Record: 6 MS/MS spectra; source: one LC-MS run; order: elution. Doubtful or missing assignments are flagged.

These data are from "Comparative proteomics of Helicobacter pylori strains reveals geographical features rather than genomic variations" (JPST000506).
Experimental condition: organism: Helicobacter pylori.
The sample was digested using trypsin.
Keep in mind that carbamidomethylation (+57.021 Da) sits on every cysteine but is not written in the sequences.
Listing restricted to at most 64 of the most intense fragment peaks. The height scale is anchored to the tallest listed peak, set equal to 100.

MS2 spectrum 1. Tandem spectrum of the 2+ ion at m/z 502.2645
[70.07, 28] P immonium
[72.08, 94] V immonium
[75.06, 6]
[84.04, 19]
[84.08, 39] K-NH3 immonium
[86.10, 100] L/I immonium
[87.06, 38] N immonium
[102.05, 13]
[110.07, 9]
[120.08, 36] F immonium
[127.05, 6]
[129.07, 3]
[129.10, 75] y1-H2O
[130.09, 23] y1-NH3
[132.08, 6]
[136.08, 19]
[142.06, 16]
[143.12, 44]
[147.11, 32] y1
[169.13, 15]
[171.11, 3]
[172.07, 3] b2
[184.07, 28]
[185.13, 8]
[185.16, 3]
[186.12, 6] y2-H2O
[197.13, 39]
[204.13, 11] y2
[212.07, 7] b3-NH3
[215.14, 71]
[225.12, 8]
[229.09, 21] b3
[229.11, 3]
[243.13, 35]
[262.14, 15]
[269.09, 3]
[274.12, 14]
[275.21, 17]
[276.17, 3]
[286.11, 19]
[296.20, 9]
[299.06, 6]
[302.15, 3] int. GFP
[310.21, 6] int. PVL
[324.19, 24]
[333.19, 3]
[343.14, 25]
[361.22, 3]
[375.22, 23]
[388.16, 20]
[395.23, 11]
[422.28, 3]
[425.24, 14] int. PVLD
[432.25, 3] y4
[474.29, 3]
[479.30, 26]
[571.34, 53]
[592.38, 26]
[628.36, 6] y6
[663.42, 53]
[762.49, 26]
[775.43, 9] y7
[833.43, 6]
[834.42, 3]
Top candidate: GNGFPVLDGK
Chance of being right: 80%
Measured neutral mass: 1002.514 Da
Further peaks fit a co-eluting peptide: ELVALGFKK, 2+, precursor 502.81. Ions: 243.13 = b2; 275.21 = y2; 422.28 = y3; 479.30 = y4; 592.38 = y5; 663.42 = y6; 762.49 = y7

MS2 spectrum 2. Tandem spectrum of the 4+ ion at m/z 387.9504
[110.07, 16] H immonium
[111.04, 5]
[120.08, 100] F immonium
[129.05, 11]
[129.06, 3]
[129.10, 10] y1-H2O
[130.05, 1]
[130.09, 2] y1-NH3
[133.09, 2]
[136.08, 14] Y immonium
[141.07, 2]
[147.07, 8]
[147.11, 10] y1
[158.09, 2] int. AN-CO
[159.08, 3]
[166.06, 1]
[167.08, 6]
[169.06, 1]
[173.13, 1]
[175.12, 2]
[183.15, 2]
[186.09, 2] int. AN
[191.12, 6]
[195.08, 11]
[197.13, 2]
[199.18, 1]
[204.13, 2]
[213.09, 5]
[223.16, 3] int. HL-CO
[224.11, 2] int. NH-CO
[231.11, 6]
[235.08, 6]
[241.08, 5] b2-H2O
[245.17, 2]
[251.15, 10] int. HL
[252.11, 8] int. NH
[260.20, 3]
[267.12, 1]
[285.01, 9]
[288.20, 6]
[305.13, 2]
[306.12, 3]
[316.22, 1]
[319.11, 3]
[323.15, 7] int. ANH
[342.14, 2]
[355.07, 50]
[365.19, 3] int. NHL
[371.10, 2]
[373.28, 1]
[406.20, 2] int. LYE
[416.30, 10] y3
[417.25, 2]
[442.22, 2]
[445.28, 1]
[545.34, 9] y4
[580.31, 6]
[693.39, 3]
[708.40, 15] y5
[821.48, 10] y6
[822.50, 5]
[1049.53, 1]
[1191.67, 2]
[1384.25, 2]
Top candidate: EEFANHLYELRK
Chance of being right: 90%
Measured neutral mass: 1547.772 Da

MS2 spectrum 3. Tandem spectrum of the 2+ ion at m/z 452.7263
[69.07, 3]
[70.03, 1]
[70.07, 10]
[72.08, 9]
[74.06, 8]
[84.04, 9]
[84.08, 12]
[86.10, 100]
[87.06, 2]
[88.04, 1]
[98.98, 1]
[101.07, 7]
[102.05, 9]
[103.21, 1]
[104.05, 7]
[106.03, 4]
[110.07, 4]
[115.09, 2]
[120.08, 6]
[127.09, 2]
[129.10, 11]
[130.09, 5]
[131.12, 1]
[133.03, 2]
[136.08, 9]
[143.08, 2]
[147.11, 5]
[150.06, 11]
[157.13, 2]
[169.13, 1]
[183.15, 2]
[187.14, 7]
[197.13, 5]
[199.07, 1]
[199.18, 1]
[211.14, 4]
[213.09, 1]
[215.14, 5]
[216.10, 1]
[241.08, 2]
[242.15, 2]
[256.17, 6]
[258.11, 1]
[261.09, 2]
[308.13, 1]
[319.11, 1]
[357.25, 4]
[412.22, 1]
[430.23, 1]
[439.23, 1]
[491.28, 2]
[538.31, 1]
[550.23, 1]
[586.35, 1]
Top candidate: unassigned
Measured neutral mass: 903.438 Da

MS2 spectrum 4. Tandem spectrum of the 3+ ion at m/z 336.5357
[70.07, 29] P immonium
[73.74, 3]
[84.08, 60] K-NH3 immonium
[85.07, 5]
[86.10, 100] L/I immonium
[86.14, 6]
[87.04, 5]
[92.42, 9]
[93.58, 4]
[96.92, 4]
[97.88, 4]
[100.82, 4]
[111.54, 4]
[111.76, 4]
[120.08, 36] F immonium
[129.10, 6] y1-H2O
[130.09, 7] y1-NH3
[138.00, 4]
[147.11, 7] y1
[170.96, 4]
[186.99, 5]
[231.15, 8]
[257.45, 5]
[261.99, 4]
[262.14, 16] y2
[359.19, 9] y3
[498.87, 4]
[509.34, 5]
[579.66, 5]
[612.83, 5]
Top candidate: KIFFLPDK
Chance of being right: 30%
Measured neutral mass: 1006.585 Da

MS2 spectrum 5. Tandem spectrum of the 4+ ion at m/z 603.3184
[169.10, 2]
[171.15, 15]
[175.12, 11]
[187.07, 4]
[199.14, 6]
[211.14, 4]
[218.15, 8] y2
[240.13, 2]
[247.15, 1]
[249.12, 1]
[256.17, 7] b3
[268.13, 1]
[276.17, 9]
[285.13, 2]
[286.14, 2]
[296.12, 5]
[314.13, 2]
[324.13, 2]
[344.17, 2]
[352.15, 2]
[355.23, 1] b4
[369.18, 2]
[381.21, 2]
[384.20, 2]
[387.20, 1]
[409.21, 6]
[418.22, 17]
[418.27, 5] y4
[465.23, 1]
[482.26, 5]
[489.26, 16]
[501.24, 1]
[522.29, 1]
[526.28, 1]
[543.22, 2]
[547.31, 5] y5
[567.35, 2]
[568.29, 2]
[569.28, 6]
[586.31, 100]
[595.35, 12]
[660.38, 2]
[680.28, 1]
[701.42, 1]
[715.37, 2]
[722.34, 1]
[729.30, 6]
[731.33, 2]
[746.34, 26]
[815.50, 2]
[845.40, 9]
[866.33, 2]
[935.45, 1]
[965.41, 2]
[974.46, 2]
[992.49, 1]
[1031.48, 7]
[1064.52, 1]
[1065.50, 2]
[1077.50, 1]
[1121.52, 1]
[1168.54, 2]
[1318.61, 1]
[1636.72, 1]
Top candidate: GVVVFKEDEYPRETTLESLAK
Chance of being right: 90%
Measured neutral mass: 2409.244 Da

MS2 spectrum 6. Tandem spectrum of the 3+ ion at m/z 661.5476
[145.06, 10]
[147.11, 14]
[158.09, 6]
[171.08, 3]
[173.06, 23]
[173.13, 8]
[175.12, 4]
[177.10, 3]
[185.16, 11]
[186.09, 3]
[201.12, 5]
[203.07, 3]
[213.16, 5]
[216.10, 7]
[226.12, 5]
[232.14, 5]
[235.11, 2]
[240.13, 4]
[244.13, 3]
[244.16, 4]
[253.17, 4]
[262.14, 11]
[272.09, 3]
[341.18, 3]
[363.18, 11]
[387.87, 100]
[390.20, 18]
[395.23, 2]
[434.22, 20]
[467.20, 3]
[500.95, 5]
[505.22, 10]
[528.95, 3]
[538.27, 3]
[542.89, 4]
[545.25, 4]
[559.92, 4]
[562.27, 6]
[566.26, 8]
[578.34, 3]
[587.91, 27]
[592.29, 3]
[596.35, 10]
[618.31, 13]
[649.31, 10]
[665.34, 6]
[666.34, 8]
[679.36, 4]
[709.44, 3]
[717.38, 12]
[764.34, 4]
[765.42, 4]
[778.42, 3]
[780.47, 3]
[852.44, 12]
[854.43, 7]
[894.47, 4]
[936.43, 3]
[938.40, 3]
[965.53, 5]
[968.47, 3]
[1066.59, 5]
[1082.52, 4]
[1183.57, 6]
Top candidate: unknown
Measured neutral mass: 1981.621 Da